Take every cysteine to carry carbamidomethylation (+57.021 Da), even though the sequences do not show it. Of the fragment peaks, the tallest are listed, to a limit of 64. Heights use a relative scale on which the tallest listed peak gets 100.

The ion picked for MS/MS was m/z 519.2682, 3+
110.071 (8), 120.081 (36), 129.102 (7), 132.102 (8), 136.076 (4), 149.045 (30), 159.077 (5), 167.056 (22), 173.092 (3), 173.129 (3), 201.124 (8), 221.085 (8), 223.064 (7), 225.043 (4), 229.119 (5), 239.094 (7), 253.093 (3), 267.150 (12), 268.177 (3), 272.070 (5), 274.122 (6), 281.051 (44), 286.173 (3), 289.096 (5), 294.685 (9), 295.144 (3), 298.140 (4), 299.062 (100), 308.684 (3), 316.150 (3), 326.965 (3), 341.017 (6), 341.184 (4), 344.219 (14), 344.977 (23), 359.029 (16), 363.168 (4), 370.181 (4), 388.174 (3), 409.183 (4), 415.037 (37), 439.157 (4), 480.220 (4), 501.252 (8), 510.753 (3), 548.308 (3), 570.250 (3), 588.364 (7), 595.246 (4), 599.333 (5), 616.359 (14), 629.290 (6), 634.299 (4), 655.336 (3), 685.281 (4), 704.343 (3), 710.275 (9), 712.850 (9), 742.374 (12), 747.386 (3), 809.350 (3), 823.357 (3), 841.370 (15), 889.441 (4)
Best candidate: KRPSFVGVDHADDL
Estimated confidence: strong
PTMs: none
Precursor error: +2.4 ppm
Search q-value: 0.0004
Protein: Uncharacterized protein ces2b (ces2b, A0A8M9PZ17)
Location: 1499-1512
Species: Danio rerio
Measured neutral mass: 1554.783 Da
Labelled peaks: 110.071 immonium H | 120.081 immonium F | 132.102 y1 | 229.119 y2-H2O | 268.177 b2-NH3 | 308.684 b5^2+ | 570.250 y5 | 588.364 a5 | 599.333 b5-NH3 | 616.359 b5 | 655.336 b12^2+ | 685.281 y6 | 704.343 b13-NH3^2+ | 712.850 b13^2+ | 823.357 y8-H2O | 841.370 y8

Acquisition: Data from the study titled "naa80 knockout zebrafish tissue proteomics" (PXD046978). The sample was obtained from Danio rerio. Sample details: material: gut; genotype: wild type. Proteolytic enzyme: trypsin. Instrument: Orbitrap Exploris 480; fragmentation: HCD.